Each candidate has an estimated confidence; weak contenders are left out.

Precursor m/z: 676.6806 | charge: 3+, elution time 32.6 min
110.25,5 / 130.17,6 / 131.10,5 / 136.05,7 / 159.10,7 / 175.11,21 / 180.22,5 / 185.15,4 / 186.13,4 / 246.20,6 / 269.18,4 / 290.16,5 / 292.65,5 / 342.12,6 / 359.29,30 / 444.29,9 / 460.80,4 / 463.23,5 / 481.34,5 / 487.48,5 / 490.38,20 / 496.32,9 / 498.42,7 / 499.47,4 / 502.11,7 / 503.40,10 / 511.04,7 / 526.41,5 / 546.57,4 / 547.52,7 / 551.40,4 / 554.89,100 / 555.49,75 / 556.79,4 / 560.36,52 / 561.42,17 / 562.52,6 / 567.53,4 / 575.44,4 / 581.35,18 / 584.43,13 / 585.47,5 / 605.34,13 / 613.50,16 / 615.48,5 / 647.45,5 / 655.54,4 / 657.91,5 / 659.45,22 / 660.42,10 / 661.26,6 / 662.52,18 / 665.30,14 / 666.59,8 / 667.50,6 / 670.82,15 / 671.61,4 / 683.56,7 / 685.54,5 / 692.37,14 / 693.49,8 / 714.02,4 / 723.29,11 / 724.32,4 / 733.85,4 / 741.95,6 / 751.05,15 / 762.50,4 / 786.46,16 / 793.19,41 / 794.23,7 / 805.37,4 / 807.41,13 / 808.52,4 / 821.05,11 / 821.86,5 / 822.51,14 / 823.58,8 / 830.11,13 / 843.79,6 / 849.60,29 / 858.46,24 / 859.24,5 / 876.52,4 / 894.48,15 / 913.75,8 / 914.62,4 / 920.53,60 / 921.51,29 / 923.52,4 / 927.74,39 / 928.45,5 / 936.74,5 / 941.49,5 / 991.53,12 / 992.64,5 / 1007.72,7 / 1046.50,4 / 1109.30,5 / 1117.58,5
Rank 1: SAERPTYDAPTVRPGSPAR
Conf.: 99%
Molecular formula: C86H138N28O29 | Monoisotopic mass: 2027.0185 Da | Explained intensity: 37% | Bonds covered: 9 of 18 | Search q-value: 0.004
Interpreted peaks: 175.11 [y(1) +R] | 246.20 [y(2) +A] | 584.43 [y(6)] | 554.89 [y(11)++] | 793.19 [y(15)++] | 581.35 [y(16)+++ +R] | 159.10 [b(2) +SA] | 444.29 [b(4) +ER] | 805.37 [b(7) +PTY] | 920.53 [b(8) +D] | 991.53 [b(9) +A] | 496.32 [b(9)++] | 927.74 [b(18)++] | 822.51 [y(8)-NH3] | 723.29 [b(13)++ or y(7)-NH3] | 670.82 [precursor-H2O+++] | 136.05 [imm. Y] | 585.47 [y(6) isotope] | 823.58 [y(8)-NH3 isotope] | 921.51 [b(8) isotope] | 992.64 [b(9) isotope]

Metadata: The proteins underwent trypsin digestion. Instrument = Orbitrap Fusion; fragmentation = HCD. Fragments were measured at unit resolution, so match them within 0.5 m/z.